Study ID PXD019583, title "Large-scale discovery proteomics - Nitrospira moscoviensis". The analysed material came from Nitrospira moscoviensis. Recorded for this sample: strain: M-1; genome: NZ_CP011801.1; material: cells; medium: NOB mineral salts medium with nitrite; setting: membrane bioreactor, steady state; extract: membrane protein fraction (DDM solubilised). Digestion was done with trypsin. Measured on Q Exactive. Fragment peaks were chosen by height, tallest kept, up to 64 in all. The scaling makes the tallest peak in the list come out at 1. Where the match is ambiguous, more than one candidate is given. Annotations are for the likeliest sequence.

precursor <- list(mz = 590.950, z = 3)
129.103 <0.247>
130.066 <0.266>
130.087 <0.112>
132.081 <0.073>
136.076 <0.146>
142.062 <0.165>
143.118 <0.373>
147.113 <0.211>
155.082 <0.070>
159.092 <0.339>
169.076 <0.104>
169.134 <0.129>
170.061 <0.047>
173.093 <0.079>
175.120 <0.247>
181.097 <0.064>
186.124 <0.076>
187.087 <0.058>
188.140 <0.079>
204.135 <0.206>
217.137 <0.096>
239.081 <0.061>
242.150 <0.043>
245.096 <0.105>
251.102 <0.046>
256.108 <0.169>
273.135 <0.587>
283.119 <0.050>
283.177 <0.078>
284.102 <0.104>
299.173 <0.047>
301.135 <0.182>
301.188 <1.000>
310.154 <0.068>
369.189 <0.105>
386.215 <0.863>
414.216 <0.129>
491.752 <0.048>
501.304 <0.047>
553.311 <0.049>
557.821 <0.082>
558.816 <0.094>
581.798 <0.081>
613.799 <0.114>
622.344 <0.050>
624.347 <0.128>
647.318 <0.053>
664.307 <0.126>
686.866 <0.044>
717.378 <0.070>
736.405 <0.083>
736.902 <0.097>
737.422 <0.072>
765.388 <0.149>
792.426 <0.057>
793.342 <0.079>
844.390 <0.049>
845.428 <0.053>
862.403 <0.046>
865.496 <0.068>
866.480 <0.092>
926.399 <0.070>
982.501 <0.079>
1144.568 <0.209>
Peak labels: y1-H2O 129.10; y1-NH3 130.09; y1 147.11; internal-PG 155.08; W immonium 159.09; y2-H2O 186.12; y2 204.14; y5-H2O^2+ 242.15; internal-PM[+15.9949] 245.10; a2 273.14; b2-H2O 283.12; y3-H2O 283.18; b2-NH3 284.10; b2 301.14; y3 301.19; a3 386.22; b3 414.22; y9^2+ 491.75; y5 501.30; y11-CH4SO^2+ 581.80; y11^2+ 613.80; y7 717.38; y8 845.43; b7-CH4SO 862.40; b7 926.40; y9 982.50
Candidate: NWLMPM[+15.9949]HQTDSLPGK - 0.95
Modified residues: oxidation on M6 | Elemental formula: C77H119N21O23S2 | Backbone bonds with an ion: 10 of 14 | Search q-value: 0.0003 | Residues whose order the peaks leave open: N1-W2, P5-M6, T9-D10, S11-L12